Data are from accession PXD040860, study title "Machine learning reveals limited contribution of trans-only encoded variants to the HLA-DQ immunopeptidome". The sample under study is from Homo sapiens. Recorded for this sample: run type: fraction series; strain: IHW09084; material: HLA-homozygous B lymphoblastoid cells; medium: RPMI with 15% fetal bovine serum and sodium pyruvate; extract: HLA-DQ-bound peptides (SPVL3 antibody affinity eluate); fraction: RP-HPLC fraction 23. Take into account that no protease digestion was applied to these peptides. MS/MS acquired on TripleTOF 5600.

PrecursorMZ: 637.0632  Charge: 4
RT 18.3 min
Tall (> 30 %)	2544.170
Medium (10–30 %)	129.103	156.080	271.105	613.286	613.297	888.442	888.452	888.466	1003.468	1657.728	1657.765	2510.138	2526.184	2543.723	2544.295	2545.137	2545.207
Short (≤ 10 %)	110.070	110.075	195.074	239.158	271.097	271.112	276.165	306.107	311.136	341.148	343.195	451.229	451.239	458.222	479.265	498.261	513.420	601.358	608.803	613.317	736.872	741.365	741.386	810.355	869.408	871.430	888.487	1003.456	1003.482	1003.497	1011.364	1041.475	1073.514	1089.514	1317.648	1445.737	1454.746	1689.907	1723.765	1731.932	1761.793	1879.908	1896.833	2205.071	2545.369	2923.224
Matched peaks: y2 (271.105); y4 (498.261); y5 (613.297); y6 (741.386); y7 (888.452); y8 (1003.482); y12++ (736.872); y18 (2205.071); b3 (341.148); b9 (1073.514); b14 (1657.765); y7-NH3 (871.430); y12-H2O (1454.746); b2-NH3 (195.074); b4-H2O (451.229); b7-NH3 (810.355); precursor (2545.207); DKV internal (343.195); DKVD internal (458.222); immonium H (110.070)
First choice: NPEKDKDM(+15.99)VQDLLDFKDKVDH
Assignment confidence: fairly high
Mods: oxidation on M8 | Elemental formula: C109H173N29O39S | Calculated mass: 2544.2166 Da | Precursor mass error: +2.8 ppm | Share of listed intensity explained: 25% | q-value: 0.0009 | Source protein: Cullin-4A (CUL4A, Q13619) | Location: 354-374 | Measured neutral mass: 2544.224 Da